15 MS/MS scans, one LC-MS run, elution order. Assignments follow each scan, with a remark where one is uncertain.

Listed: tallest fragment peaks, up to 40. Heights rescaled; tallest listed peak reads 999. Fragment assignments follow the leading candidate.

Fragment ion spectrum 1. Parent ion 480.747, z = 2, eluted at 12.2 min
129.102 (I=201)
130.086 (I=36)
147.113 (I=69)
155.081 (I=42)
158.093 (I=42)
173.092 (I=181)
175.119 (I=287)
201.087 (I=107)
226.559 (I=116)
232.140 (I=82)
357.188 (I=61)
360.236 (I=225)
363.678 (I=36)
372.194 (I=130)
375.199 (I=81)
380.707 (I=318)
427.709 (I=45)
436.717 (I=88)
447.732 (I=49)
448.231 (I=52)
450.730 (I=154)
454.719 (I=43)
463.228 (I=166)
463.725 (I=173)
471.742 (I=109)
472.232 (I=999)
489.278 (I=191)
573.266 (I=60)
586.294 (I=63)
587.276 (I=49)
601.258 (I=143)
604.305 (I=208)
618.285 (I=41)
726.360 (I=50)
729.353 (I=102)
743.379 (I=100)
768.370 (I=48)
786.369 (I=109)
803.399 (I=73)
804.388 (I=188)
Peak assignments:
| m/z | ion |
|---|---|
| 158.09 | y1-NH3+ |
| 173.09 | a2+ |
| 175.12 | y1+ |
| 201.09 | b2+ |
| 232.14 | y2+ |
| 357.19 | b3+ |
| 360.24 | y3+ |
| 372.19 | y6-NH3++ |
| 380.71 | y6++ |
| 436.72 | y7-NH3++ |
| 471.74 | parent-H2O++ |
| 472.23 | parent-NH3++ |
| 489.28 | y4+ |
| 573.27 | a5+ |
| 586.29 | y5-H2O+ |
| 587.28 | y5-NH3+ |
| 601.26 | b5+ |
| 604.31 | y5+ |
| 729.35 | b6+ |
| 743.38 | y6-NH3+ |
| 768.37 | b7-H2O+ |
| 786.37 | b7+ |
Possible identities:
1. AERDEKGR: 99%
Modifications: none
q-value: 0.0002
From protein: Molecular chaperone (Small heat shock protein) (Ferpe_0340, H9UAD8)
Order not shown by the fragments: A1-E2

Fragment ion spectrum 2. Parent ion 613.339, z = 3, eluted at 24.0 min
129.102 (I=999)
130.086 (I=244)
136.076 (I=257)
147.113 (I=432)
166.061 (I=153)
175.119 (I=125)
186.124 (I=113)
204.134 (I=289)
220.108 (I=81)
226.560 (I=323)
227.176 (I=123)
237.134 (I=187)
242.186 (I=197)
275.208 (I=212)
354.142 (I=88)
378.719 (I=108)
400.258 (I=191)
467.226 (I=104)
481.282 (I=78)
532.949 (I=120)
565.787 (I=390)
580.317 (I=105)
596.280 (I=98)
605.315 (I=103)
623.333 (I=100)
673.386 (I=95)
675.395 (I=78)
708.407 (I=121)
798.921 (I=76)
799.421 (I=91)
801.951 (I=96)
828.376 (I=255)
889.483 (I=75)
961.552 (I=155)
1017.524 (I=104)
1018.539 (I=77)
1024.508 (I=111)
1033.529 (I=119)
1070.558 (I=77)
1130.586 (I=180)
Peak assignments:
| m/z | ion |
|---|---|
| 129.10 | y1-H2O+ |
| 130.09 | y1-NH3+ |
| 147.11 | y1+ |
| 242.19 | b2+ |
| 354.14 | int HES |
| 378.72 | y6-NH3++ |
| 467.23 | int LHES |
| 532.95 | y13+++ |
| 708.41 | b6+ |
| 798.92 | y13++ |
| 799.42 | y13++ isotope |
| 1017.52 | y8+ |
Possible identities:
1. KLHESLIEDQKEQIK: 90%
Modifications: none
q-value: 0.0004
From protein: histidine kinase (Ferpe_1515, H9UDJ0)
Order not shown by the fragments: K1-L2, H3-L6, E8-I14

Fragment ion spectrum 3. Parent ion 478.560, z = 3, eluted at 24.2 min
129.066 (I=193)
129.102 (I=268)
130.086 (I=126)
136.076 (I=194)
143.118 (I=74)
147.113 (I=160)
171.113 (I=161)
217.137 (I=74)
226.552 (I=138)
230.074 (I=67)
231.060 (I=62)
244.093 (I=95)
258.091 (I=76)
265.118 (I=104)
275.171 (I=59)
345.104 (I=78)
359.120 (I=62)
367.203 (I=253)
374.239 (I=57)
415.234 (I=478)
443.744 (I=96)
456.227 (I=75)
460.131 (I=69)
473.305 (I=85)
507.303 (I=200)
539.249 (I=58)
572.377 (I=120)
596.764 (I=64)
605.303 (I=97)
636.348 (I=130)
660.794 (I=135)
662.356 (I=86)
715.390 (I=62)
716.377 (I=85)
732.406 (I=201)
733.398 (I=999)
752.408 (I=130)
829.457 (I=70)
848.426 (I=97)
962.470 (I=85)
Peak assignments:
| m/z | ion |
|---|---|
| 129.10 | y1-H2O+ |
| 130.09 | y1-NH3+ |
| 143.12 | a2+ |
| 147.11 | y1+ |
| 171.11 | b2+ |
| 231.06 | int DD |
| 244.09 | int GAD |
| 345.10 | int DDN |
| 359.12 | int GADD |
| 367.20 | y6++ |
| 460.13 | int DDND |
| 507.30 | y4+ |
| 539.25 | y9++ |
| 596.76 | y10++ |
| 636.35 | y5+ |
| 660.79 | y12++ |
| 715.39 | y6-H2O+ |
| 716.38 | y6-NH3+ |
| 733.40 | y6+ |
| 848.43 | y7+ |
| 962.47 | y8+ |
Possible identities:
1. IGADDNDPEFRGK: 99%
Modifications: none
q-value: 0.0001
From protein: tRNA(Met) cytidine acetate ligase (tmcAL, H9UEY4)
Order not shown by the fragments: F10-G12
Likely co-fragmented peptide: AGPC[Carbamidomethyl]VVVQK (2+, m/z 479.26): b2+ 129.07, y2+ 275.17, y3+ 374.24, y4+ 473.31, y5+ 572.38, y6+ 732.41, y7+ 829.46

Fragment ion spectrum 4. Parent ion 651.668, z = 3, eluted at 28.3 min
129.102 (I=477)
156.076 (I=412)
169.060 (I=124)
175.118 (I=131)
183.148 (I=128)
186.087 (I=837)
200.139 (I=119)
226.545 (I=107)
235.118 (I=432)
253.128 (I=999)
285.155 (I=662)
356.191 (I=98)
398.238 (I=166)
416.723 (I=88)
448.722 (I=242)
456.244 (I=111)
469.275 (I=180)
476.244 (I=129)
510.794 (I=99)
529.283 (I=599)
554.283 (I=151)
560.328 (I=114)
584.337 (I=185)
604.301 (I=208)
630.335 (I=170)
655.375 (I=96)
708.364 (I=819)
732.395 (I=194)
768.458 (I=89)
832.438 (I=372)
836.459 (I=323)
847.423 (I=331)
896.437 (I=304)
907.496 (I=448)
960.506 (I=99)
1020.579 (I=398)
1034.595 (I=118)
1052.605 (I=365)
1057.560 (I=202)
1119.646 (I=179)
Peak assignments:
| m/z | ion |
|---|---|
| 175.12 | y1+ |
| 448.72 | b7++ |
| 476.24 | y4+ |
| 529.28 | y9++ |
| 554.28 | b4+ |
| 604.30 | y5+ |
| 630.34 | parent-CH4SO+++ |
| 732.40 | y6+ |
| 832.44 | b7-CH4SO+ |
| 847.42 | y7+ |
| 896.44 | b7+ |
| 960.51 | y8+ |
| 1057.56 | y9+ |
Possible identities:
1. M[Oxidation]RIHINDPLDKQATER: 99%
Modifications: oxidation on M1
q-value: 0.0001
From protein: Phosphoglycerate dehydrogenase-like oxidoreductase (Ferpe_0341, H9UAD9)
Order not shown by the fragments: M1-H4, I5-D7, A13-E15

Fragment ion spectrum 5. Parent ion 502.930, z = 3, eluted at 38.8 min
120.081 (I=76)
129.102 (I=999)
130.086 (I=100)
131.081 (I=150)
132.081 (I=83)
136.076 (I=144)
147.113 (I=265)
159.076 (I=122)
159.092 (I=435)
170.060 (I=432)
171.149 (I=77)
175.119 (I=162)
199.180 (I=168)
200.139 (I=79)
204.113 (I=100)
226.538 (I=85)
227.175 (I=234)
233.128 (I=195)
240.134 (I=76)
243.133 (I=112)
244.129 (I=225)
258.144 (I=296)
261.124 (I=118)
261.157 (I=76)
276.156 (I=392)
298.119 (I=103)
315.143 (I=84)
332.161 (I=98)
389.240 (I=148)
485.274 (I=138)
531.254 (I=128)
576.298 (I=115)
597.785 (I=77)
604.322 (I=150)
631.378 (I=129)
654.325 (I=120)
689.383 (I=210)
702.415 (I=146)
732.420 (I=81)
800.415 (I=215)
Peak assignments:
| m/z | ion |
|---|---|
| 175.12 | y1+ |
| 200.14 | b2+ |
| 597.79 | y10++ |
| 604.32 | y5+ |
| 654.33 | y11++ |
| 732.42 | y6+ |
Possible identities:
1. AKLDESMKNIMAR: 90%
Modifications: none
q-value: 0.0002
From protein: Tetratricopeptide repeat protein (Ferpe_1284, H9UCX1)
Order not shown by the fragments: A1-K2, D4-M7, N9-A12

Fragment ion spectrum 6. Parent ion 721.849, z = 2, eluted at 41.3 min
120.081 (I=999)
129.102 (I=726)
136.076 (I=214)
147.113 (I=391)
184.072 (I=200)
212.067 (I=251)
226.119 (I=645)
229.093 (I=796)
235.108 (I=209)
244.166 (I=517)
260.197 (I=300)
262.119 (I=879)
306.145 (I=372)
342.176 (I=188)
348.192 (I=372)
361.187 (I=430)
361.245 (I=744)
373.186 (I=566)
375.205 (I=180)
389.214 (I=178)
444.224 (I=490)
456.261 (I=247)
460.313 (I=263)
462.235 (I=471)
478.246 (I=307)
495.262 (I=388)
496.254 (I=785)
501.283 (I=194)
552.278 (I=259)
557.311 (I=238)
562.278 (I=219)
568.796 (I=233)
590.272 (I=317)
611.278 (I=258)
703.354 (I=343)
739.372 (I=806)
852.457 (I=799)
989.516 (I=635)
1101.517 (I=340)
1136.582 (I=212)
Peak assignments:
| m/z | ion |
|---|---|
| 129.10 | y1-H2O+ |
| 136.08 | Y immonium |
| 147.11 | y1+ |
| 212.07 | b2-NH3+ |
| 229.09 | b2+ |
| 342.18 | b3+ |
| 389.21 | y4+ |
| 552.28 | y5+ |
| 1101.52 | y10+ |
Possible identities:
1. NNISGEYIYANGK: 90%
Modifications: none
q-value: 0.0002
From protein: Uncharacterized protein (Ferpe_0255, H9UA58)
Order not shown by the fragments: S4-I8, A10-G12
Likely co-fragmented peptide: SAFFHIKDTYGR (2+, m/z 721.36): b3+ 306.15, y4+ 496.25, b5+ 590.27, y5+ 611.28, b6+ 703.35, y6+ 739.37, y7+ 852.46, y8+ 989.52, y9+ 1136.58

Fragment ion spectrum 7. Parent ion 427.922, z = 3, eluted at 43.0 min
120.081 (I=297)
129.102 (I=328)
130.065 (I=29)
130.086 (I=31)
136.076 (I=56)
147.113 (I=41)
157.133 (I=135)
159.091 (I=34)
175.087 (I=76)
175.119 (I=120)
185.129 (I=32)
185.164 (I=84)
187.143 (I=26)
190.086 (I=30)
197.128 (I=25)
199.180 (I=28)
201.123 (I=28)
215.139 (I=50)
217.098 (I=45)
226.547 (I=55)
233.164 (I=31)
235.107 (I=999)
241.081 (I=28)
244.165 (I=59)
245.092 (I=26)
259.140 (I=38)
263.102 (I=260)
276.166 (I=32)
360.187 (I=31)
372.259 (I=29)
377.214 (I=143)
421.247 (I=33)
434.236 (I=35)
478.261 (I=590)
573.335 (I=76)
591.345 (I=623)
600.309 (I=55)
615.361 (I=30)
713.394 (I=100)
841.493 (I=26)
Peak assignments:
| m/z | ion |
|---|---|
| 175.12 | y1+ |
| 185.16 | a2+ |
| 421.25 | y7++ |
| 600.31 | y5+ |
| 713.39 | y6+ |
| 841.49 | y7+ |
Possible identities:
1. IVDLKLQEPAR: 90%
Modifications: none
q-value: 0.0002
From protein: Putative gluconeogenesis factor (Ferpe_1471, H9UDE7)
Order not shown by the fragments: I1-L4, Q7-A10

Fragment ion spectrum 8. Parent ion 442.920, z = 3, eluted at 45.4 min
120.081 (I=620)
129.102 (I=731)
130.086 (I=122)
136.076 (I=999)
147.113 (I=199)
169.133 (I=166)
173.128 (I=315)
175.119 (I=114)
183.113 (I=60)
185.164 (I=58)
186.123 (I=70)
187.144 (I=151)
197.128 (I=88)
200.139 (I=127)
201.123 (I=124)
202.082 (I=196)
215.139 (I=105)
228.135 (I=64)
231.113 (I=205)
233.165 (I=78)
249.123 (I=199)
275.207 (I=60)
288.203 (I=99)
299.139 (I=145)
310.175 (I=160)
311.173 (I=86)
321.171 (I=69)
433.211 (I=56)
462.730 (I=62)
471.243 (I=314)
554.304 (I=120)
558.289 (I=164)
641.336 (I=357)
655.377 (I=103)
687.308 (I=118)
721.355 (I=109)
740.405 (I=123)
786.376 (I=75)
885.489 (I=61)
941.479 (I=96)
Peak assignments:
| m/z | ion |
|---|---|
| 129.10 | y1-H2O+ |
| 130.09 | y1-NH3+ |
| 147.11 | y1+ |
| 200.14 | a2+ |
| 228.14 | b2+ |
| 275.21 | y2+ |
| 311.17 | b3-H2O+ |
| 655.38 | y6+ |
| 885.49 | y8+ |
Possible identities:
1. NLTIMVGPPEKK: 90%
Modifications: none
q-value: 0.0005
From protein: Stage II sporulation protein E (SpoIIE) (Ferpe_0858, H9UBS9)
Order not shown by the fragments: N1-L2, T3-I4, M5-V6, G7-E10

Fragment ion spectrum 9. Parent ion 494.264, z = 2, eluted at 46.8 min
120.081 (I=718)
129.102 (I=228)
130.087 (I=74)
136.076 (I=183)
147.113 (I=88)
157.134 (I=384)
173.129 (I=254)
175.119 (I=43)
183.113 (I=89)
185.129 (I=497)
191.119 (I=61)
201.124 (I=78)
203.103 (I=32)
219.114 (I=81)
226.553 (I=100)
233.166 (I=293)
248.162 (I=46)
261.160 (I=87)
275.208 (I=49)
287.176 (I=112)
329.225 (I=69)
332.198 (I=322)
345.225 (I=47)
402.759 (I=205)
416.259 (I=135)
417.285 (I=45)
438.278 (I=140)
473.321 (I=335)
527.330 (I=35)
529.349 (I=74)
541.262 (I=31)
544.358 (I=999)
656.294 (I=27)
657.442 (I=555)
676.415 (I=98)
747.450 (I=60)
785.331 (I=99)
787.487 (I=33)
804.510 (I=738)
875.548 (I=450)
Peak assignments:
| m/z | ion |
|---|---|
| 129.10 | y1-H2O+ |
| 130.09 | y1-NH3+ |
| 147.11 | y1+ |
| 183.11 | a2+ |
| 275.21 | y2+ |
Possible identities:
1. [Gln->pyro-Glu]-QVEEMLKK: 90%
Modifications: cyclisation to pyroglutamate on the N-terminus
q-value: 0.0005
From protein: 6-phosphogluconate dehydrogenase, decarboxylating (Ferpe_0141, H9U9V3)
Order not shown by the fragments: Q1-L6
Likely co-fragmented peptide: IAFIAGLRK (2+, m/z 494.82): b2+ 185.13, b3+ 332.20, y4+ 473.32, y5+ 544.36, y6+ 657.44, y7+ 804.51, y8+ 875.55

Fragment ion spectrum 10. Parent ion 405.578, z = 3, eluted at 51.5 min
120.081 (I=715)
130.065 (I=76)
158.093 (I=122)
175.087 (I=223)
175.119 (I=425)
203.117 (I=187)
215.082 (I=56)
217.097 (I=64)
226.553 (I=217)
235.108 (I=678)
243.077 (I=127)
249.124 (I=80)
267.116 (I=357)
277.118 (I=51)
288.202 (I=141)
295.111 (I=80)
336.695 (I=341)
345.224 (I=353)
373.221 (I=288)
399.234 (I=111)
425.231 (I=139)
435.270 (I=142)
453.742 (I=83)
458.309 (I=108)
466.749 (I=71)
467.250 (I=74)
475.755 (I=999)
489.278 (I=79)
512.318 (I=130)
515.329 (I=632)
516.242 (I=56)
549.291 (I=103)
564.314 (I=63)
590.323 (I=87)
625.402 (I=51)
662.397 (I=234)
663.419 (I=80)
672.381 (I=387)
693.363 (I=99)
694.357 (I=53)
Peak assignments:
| m/z | ion |
|---|---|
| 158.09 | y1-NH3+ |
| 175.12 | y1+ |
| 288.20 | y2+ |
| 399.23 | b3+ |
| 489.28 | y4+ |
| 512.32 | b4+ |
| 590.32 | y5+ |
| 625.40 | b5+ |
Possible identities:
1. RLELLTNSLR: 90%
Modifications: none
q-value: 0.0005
From protein: UPF0597 protein Ferpe_1663 (Ferpe_1663, H9UDX8)
Order not shown by the fragments: R1-E3, N7-S8
Likely co-fragmented peptide: M[Oxidation]FGIGIR (2+, m/z 405.22): b2+ 295.11, y3+ 345.22, y4+ 458.31, y5+ 515.33, y6+ 662.40

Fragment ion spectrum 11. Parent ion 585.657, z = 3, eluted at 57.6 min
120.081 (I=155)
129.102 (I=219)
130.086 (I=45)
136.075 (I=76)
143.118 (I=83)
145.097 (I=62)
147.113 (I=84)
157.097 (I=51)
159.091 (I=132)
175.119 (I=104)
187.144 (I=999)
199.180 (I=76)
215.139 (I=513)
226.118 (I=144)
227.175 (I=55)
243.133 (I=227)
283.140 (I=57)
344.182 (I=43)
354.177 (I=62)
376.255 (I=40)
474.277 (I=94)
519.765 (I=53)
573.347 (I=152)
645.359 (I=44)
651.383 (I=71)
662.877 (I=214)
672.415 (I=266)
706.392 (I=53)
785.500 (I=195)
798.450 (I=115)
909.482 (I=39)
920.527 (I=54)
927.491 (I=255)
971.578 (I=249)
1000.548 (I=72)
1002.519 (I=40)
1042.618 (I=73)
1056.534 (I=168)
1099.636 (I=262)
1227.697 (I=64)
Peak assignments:
| m/z | ion |
|---|---|
| 159.09 | W immonium |
| 175.12 | y1+ |
| 187.14 | a2+ |
| 215.14 | b2+ |
| 226.12 | int PQ |
| 243.13 | int LE |
| 283.14 | int PQG |
| 344.18 | b3+ |
| 354.18 | int PQGA |
| 474.28 | y4+ |
| 573.35 | y5+ |
| 662.88 | y12++ |
| 672.42 | y6+ |
| 706.39 | y13++ |
| 785.50 | y7+ |
| 971.58 | y8+ |
| 1042.62 | y9+ |
| 1099.64 | y10+ |
| 1227.70 | y11+ |
Possible identities:
1. TLESPQGAWIVVNGKR: 99%
Modifications: none
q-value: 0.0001
From protein: 8-amino-7-ketopelargonate synthase (Ferpe_1636, H9UDV1)
Order not shown by the fragments: T1-L2, N13-K15

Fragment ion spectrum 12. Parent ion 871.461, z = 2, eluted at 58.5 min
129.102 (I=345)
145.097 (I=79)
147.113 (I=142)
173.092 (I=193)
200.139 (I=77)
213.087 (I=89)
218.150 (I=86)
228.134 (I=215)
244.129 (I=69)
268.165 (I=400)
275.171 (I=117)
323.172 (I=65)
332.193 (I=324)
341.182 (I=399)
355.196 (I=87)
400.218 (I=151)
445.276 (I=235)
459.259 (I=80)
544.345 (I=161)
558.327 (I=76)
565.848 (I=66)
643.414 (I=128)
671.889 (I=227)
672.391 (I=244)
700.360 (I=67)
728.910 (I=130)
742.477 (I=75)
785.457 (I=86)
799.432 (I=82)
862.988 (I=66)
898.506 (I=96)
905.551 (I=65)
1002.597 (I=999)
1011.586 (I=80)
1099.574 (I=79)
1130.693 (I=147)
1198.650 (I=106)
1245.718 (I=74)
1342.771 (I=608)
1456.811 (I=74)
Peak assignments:
| m/z | ion |
|---|---|
| 129.10 | y1-H2O+ |
| 147.11 | y1+ |
| 332.19 | y3+ |
Possible identities:
1. VPMVSPSSTNPLVTQGK: 60%
2. something else: 40%

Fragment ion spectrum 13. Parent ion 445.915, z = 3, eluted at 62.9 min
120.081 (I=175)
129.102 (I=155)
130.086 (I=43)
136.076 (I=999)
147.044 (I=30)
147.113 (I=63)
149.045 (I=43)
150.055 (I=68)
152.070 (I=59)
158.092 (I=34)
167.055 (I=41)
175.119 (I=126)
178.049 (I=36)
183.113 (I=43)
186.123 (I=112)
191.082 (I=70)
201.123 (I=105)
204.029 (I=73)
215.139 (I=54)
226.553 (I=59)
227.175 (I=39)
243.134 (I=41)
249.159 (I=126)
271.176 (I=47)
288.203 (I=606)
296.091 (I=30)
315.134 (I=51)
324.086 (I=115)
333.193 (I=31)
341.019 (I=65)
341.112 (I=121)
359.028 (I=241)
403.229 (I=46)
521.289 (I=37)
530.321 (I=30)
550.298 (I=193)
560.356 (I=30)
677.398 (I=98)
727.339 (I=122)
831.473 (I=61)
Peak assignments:
| m/z | ion |
|---|---|
| 129.10 | y1-H2O+ |
| 130.09 | y1-NH3+ |
| 136.08 | Y immonium |
| 147.11 | y1+ |
| 249.16 | a2+ |
| 333.19 | y2+ |
| 521.29 | y9-H2O++ |
| 560.36 | y4+ |
| 831.47 | y7+ |
Possible identities:
1. YIEVDGVKVWK: 90%
Modifications: none
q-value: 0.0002
From protein: Uncharacterized protein (Ferpe_0931, H9UBZ9)
Order not shown by the fragments: Y1-V4, D5-V7, K8-V9

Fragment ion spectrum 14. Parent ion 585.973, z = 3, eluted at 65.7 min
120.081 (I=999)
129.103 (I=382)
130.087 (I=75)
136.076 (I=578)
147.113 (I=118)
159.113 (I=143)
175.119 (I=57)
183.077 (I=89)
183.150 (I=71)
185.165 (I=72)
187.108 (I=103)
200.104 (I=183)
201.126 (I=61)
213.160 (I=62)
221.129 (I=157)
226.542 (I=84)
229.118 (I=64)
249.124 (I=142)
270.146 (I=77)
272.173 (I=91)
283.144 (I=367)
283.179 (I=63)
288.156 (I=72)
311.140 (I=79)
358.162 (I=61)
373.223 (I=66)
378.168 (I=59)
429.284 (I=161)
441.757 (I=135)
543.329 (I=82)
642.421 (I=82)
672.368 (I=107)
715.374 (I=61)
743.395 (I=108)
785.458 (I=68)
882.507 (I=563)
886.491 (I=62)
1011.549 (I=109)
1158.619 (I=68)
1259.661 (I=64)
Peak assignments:
| m/z | ion |
|---|---|
| 120.08 | F immonium |
| 129.10 | y1-H2O+ |
| 130.09 | y1-NH3+ |
| 136.08 | Y immonium |
| 147.11 | y1+ |
| 159.11 | int SV-CO |
| 187.11 | int SV |
| 201.13 | int VT |
| 221.13 | int TF-CO |
| 249.12 | int TF |
| 270.15 | int SVT-H2O |
| 283.14 | a2+ |
| 283.18 | int PGK |
| 288.16 | int SVT |
| 311.14 | b2+ |
| 378.17 | int TFE |
| 429.28 | y4+ |
| 441.76 | y8++ |
| 543.33 | y5+ |
| 672.37 | y6+ |
| 785.46 | y7+ |
| 882.51 | y8+ |
| 1011.55 | y9+ |
| 1158.62 | y10+ |
| 1259.66 | y11+ |
Possible identities:
1. FYSVTFEPLENPGKK: 90%
Modifications: none
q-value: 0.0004
From protein: ABC-type multidrug transport system, ATPase component (Ferpe_1610, H9UDS6)
Order not shown by the fragments: F1-Y2, S3-V4, P12-K14

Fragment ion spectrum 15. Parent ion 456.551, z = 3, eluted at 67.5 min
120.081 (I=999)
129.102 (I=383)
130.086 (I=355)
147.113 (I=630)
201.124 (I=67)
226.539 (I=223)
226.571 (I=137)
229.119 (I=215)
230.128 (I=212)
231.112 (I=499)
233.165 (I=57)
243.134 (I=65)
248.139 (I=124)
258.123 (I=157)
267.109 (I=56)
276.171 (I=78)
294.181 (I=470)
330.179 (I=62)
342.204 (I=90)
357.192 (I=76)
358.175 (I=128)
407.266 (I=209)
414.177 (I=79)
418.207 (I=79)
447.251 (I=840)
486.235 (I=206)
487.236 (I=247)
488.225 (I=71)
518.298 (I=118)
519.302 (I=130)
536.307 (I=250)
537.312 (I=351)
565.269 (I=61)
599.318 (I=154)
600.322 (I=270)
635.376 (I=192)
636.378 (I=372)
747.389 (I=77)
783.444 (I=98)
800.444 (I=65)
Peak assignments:
| m/z | ion |
|---|---|
| 120.08 | F immonium |
| 267.11 | b2+ |
| 414.18 | b3+ |
| 418.21 | y3+ |
| 565.27 | y4+ |
Possible identities:
1. EHFIEFFENR: 90%
Modifications: none
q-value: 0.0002
From protein: TIGR00269 family protein (Ferpe_1290, H9UCX7)
Order not shown by the fragments: E1-H2, I4-F6, E8-R10

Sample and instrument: This one is from Fervidobacterium pennivorans DSM 9078. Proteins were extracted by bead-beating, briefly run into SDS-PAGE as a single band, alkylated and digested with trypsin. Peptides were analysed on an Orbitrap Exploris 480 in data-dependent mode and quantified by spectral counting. Experimental condition: strain: DSM 9078; genome: CP003260. enzyme=trypsin. What were the spectra measured on? Orbitrap Exploris 480.